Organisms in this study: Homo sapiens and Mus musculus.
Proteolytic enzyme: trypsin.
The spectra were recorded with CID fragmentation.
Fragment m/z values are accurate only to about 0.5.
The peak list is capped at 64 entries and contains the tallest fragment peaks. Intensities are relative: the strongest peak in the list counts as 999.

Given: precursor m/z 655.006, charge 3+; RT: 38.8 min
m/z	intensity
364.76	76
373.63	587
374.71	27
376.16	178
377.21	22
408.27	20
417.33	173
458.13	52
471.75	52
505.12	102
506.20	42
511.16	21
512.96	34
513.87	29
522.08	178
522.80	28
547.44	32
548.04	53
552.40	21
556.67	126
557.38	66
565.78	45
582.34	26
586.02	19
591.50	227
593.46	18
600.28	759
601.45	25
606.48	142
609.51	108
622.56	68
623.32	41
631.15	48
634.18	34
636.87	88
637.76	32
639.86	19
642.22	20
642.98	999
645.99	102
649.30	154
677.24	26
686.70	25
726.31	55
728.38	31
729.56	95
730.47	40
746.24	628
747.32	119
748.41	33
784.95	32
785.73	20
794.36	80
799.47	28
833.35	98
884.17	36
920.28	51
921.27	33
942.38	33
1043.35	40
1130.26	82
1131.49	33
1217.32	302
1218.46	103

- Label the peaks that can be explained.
    373.63 y5++
  376.16 y1+
  377.21 y1+ 13C
  417.33 y6++
  458.13 b2+
  471.75 b7++
  505.12 y2+
  506.20 y2+ 13C
  511.16 y8++
  522.08 b8++
  556.67 b9-H2O++
  565.78 b9++
  600.28 b10-H2O++
  609.51 b10++
  631.15 y4-H2O+
  649.30 y4+
  729.56 b13++
  746.24 y5+
  747.32 y5+ 13C
  794.36 b14++
  833.35 y6+
  920.28 y7+
  921.27 y7+ 13C
  942.38 b7+
  1043.35 b8+
  1130.26 b9+
  1217.32 b10+
  1218.46 b10+ 13C

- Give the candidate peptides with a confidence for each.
  - (tmt)-EVSGPNETSSPGSEK(tmt)	secure, 99%

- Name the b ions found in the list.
  b2, b7, b8, b9, b10, b13 and b14.

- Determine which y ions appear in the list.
  y1, y2, y4, y5, y6, y7 and y8.

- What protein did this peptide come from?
  SRC kinase signaling inhibitor 1 (Srcin1, Q9QWI6, Mus musculus), residues 1213 to 1227.